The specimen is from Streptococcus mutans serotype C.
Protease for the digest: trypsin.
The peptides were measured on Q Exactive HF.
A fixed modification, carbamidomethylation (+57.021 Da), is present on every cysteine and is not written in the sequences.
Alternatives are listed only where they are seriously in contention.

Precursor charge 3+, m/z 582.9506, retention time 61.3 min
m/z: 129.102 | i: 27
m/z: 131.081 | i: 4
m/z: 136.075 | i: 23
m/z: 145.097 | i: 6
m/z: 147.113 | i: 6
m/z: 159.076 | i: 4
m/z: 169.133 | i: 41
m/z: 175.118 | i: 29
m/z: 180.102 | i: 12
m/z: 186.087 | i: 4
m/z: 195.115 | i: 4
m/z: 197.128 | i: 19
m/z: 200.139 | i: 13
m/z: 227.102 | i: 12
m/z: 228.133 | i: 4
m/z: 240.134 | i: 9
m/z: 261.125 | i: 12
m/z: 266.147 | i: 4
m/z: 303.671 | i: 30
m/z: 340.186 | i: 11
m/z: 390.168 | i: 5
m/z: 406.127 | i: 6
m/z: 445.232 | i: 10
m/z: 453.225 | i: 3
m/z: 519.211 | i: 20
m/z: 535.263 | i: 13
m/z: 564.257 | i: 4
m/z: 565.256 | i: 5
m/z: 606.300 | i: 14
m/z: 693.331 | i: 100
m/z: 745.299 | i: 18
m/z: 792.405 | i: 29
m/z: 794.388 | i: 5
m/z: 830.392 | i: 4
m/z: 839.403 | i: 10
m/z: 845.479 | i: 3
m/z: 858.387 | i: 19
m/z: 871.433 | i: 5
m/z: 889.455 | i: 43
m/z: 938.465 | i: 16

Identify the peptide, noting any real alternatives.
IM(+15.99)EEPELPVSATCVR
Assignment confidence: 0.99

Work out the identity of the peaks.
693.331  y_6
889.455  y_8
792.405  y_7
175.118  y_1
519.211  b_4
858.387  b_7
197.128  b_2-CH4SO
745.299  b_6
606.300  y_5
535.263  y_4
227.102  int. EP
261.125  b_2
340.186  int. PEL
445.232  y_8^2
406.127  int. M(+15.99)EE
794.388  b_7-CH4SO
390.168  b_3
131.081  int. SA-CO
830.392  a_7
159.076  int. SA

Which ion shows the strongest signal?
The signal at m/z 693.331 is annotated y_6: the last 6 residues (SATCVR), charge 1+.

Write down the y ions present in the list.
y1, y4, y5, y6, y7 and y8.

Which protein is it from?
Aspartate-semialdehyde dehydrogenase (asd, P10539), residues 231 to 245.

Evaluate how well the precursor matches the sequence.
That is an error of -1.6 ppm, since the calculated m/z is 582.9515.